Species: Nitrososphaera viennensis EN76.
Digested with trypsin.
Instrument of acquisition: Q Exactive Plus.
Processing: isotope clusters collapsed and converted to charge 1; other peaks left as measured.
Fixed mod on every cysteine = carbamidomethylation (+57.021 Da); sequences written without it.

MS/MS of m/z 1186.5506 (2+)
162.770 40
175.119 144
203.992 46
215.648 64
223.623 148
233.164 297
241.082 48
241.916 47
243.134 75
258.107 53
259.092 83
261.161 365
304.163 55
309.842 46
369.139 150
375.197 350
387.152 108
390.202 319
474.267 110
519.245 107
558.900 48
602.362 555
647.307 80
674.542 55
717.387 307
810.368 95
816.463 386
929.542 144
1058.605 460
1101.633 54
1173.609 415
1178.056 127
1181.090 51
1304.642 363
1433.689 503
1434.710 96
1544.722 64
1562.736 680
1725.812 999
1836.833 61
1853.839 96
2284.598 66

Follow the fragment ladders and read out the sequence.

Converting the precursor at m/z 1186.5506 (2+) to neutral mass gives 2371.087 Da.

Take water plus a proton (19.018) as the start and read the y series from the C-terminus:
y1 175.119: +156.101 = R
y2 304.163: +129.044 = E
y3 375.197: +71.034 = A
y4 474.267: +99.070 = V
y5 602.362: +128.095 = K
y6 717.387: +115.025 = D
y7 816.463: +99.076 = V
y8 929.542: +113.079 = L/I
y10 1173.609: +244.067 = a mass that would fit D + E
y11 1304.642: +131.033 = M
y12 1433.689: +129.047 = E
y13 1562.736: +129.047 = E
y14 1725.812: +163.076 = Y
From the final y ion to the whole peptide (MH+): 646.28 = a gap, left open

In the b series, reading runs from the N-terminus and begins at a proton (1.007):
b2 261.161: +260.154 = a mass that would fit F + L/I
b3 390.202: +129.041 = E
b4 519.245: +129.043 = E
b5 647.307: +128.062 = Q
b6 810.368: +163.061 = Y

That gives [gap 260.154]EEQYEEM[gap 244.067]LVDKVAER; these steps do not settle the rest. Read L as L or I.

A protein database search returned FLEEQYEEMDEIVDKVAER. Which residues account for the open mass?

FL accounts for the 260.154 gap (calc. 260.152).
DE accounts for the 244.067 gap (calc. 244.070).
The whole peptide comes to 2371.089 Da, against 2371.087 measured.

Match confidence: 99%
Peak labels: {"175.119": "y1", "304.163": "y2", "375.197": "y3", "474.267": "y4", "602.362": "y5", "717.387": "y6", "816.463": "y7", "929.542": "y8", "1173.609": "y10", "1304.642": "y11", "1433.689": "y12", "1562.736": "y13", "1725.812": "y14", "1853.839": "y15", "261.161": "b2", "390.202": "b3", "519.245": "b4", "647.307": "b5", "810.368": "b6", "1544.722": "y13-H2O", "1836.833": "y15-NH3", "233.164": "a2", "1178.056": "prec-NH3^2", "241.082": "int EE-H2O", "243.134": "int LE", "258.107": "int EQ", "259.092": "int EE", "369.139": "int EEQ-H2O", "387.152": "int EEQ"}